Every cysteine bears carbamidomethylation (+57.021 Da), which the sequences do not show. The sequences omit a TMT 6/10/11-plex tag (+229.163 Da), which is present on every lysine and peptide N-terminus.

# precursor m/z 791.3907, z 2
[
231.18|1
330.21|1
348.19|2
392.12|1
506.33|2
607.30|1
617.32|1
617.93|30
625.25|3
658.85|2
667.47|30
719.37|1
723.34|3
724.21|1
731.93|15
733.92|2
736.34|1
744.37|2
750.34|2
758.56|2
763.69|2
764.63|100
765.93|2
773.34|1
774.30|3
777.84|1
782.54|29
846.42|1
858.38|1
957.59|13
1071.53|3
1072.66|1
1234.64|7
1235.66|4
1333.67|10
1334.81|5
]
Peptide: AEQWNVNYVET 99%
Mass error: -0.3 ppm
Intensity explained: 28%
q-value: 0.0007
Species: Homo sapiens
Specificity: one end was not made by the enzyme
Residues the ladder does not order: A1-W4, E10-T11
Peak annotations: 348.19 = y3 | 607.30 = y5-H2O | 625.25 = y5 | 744.37 = b4 | 782.54 = prec-H2O^2 | 858.38 = b5 | 957.59 = b6 | 1071.53 = b7 | 1072.66 = b7 13C | 1234.64 = b8 | 1235.66 = b8 13C | 1333.67 = b9 | 1334.81 = b9 13C

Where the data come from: Material from Homo sapiens was analysed. Experimental condition: material: cells (streptavidin-enriched proximity-labeled proteins); genotype: doxycycline-inducible AT1R-APEX overexpression; extract: biotin-streptavidin enrichment; method: TMT multiplexed labeling, Orbitrap. Protease used: trypsin. Fragmentation mode: CID. Fragment masses are of low resolution, good to about 0.5 m/z.